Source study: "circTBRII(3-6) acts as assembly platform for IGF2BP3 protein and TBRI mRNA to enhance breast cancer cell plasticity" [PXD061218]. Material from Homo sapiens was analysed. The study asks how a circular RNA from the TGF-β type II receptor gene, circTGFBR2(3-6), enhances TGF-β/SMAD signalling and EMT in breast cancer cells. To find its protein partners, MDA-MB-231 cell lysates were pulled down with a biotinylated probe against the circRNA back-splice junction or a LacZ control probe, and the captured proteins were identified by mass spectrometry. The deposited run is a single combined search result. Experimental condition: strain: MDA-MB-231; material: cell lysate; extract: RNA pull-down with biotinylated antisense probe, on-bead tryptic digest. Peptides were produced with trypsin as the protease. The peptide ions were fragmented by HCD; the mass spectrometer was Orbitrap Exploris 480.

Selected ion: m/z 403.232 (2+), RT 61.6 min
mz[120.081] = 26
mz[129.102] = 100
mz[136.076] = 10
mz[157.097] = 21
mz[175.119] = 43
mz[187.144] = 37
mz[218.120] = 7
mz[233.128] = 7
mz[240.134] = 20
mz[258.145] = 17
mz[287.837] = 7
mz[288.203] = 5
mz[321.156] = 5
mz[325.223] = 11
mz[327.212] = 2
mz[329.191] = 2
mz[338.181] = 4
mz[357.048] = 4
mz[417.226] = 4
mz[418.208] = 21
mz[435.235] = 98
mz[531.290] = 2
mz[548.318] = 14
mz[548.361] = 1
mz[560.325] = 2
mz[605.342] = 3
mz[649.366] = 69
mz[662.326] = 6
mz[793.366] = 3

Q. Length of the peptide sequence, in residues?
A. 7 amino acid residues.

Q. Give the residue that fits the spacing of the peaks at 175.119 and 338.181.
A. The residue matching the gap of 163.062 is tyrosine (Y), residue mass 163.063.

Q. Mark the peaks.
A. 175.12 y1; 338.18 y2; 435.24 y3; 548.32 y4; 649.37 y5; 157.10 b2; 258.15 b3; 321.16 y2-NH3; 417.23 y3-H2O; 418.21 y3-NH3; 531.29 y4-NH3; 240.13 b3-H2O; 129.10 a2; 136.08 immonium Y

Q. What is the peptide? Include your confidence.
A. GVTIPYR
Match probability: 99%

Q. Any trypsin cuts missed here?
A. None.